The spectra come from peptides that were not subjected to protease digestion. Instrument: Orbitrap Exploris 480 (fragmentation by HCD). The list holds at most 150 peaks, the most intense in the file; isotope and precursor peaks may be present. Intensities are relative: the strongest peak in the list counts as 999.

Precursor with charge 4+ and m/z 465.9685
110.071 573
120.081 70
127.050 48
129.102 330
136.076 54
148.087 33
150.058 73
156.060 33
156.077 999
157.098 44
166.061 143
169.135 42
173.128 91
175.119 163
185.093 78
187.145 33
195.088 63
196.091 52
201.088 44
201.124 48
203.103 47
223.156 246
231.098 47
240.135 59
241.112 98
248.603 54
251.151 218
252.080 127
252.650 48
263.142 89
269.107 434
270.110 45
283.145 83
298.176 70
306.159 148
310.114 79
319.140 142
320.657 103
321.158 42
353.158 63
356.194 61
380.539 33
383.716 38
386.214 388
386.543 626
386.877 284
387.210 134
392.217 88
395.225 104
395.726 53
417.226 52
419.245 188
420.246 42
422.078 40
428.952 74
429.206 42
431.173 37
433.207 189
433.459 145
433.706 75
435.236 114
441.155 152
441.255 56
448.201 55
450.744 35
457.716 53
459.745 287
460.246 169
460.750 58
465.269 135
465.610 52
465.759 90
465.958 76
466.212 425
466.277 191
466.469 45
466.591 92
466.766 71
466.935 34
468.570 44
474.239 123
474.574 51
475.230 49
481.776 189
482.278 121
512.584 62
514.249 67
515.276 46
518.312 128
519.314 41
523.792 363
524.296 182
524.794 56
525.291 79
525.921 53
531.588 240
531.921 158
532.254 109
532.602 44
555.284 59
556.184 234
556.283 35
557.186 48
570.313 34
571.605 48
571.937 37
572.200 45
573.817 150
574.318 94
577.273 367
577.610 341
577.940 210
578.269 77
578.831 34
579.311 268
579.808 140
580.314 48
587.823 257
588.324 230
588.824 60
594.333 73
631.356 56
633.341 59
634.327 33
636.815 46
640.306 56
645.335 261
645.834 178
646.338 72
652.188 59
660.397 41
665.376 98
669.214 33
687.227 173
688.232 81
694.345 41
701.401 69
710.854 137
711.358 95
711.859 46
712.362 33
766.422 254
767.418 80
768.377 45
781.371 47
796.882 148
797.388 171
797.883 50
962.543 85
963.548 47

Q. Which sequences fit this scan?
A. MHGDMDQKERDVIMR, probability 99%

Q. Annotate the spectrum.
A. 110.071 = H immonium | 175.119 = y(1) | 195.088 = internal HG | 241.112 = a(2) | 251.151 = y(4)-NH3(2+) | 269.107 = b(2) | 270.110 = b(2) isotope | 306.159 = y(2) | 310.114 = internal HGD | 386.214 = y(6)-H2O(2+) | 392.217 = y(9)(3+) | 395.225 = y(6)(2+) | 395.726 = y(6)(2+) isotope | 419.245 = y(3) | 420.246 = y(3) isotope | 433.207 = y(14)(4+) | 433.459 = y(14)(4+) isotope | 433.706 = y(14)(4+) 2nd isotope | 441.155 = b(4) | 450.744 = y(7)-H2O(2+) | 459.745 = y(7)(2+) | 460.246 = y(7)(2+) isotope | 460.750 = y(7)(2+) 2nd isotope | 474.239 = y(11)(3+) | 474.574 = y(11)(3+) isotope | 512.584 = y(12)(3+) | 515.276 = y(8)-NH3(2+) | 518.312 = y(4) | 519.314 = y(4) isotope | 523.792 = y(8)(2+) | 524.296 = y(8)(2+) isotope | 524.794 = y(8)(2+) 2nd isotope | 531.588 = y(13)(3+) | 531.921 = y(13)(3+) isotope | 532.254 = y(13)(3+) 2nd isotope | 572.200 = b(5) | 577.273 = y(14)(3+) | 577.610 = y(14)(3+) isotope | 577.940 = y(14)(3+) 2nd isotope | 579.311 = y(9)-NH3(2+) | 579.808 = y(9)-NH3(2+) isotope | 580.314 = y(9)-NH3(2+) 2nd isotope | 587.823 = y(9)(2+) | 588.324 = y(9)(2+) isotope | 588.824 = y(9)(2+) 2nd isotope | 633.341 = y(5) | 636.815 = y(10)-NH3(2+) | 645.335 = y(10)(2+) | 645.834 = y(10)(2+) isotope | 646.338 = y(10)(2+) 2nd isotope | 669.214 = b(6)-H2O | 687.227 = b(6) | 688.232 = b(6) isotope | 710.854 = y(11)(2+) | 711.358 = y(11)(2+) isotope | 711.859 = y(11)(2+) 2nd isotope | 712.362 = y(11)(2+) 3rd isotope | 768.377 = y(12)(2+) | 796.882 = y(13)(2+) | 797.388 = y(13)(2+) isotope | 797.883 = y(13)(2+) 2nd isotope